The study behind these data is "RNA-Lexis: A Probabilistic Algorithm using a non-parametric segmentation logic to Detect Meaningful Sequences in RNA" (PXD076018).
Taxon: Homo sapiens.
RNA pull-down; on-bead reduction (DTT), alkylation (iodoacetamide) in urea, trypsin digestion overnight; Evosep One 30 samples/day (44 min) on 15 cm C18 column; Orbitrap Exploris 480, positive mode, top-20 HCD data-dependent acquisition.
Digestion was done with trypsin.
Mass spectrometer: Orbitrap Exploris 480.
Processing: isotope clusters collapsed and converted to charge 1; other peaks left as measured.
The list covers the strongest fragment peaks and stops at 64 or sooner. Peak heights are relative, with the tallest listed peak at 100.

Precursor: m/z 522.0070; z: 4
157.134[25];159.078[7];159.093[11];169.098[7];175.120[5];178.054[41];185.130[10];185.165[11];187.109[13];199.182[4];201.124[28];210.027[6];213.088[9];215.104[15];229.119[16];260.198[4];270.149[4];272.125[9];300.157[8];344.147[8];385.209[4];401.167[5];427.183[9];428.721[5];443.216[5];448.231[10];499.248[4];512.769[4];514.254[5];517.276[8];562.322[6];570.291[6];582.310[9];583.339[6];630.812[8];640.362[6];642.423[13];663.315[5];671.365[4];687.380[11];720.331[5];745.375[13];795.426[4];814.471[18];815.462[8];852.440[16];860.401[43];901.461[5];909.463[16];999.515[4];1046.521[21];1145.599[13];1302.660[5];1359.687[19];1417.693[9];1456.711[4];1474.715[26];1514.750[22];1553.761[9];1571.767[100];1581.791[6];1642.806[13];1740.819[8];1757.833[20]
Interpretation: VDIDAPDVDVHGPDWH[Carbamidomethyl]LK (40%); or VDIDAPDVDVHGPD[Carbamidomethyl]WHLK (20%); or VDIDAPDVDVH[Carbamidomethyl]GPDWHLK (15%); or other (25%)
Measured neutral mass: 2083.999 Da
Annotation under the best match: imm W at 159.093; internal AP at 169.098; a2 at 187.109; internal DI-CO at 201.124; internal PD at 213.088; b2 at 215.104; internal DI at 229.119; y2 at 260.198; internal IDA at 300.157; internal DID at 344.147; internal PDVD at 427.183; b4 at 443.216; b5 at 514.254; y10++ at 630.812; y4 at 640.362; internal PDVDVH at 663.315; y6 at 852.440; y7 at 909.463; y8 at 1046.521; y9 at 1145.599; y11 at 1359.687; y12-H2O at 1456.711; y12 at 1474.715; y13-H2O at 1553.761; y13 at 1571.767; y14 at 1642.806; y15-NH3 at 1740.819; y15 at 1757.833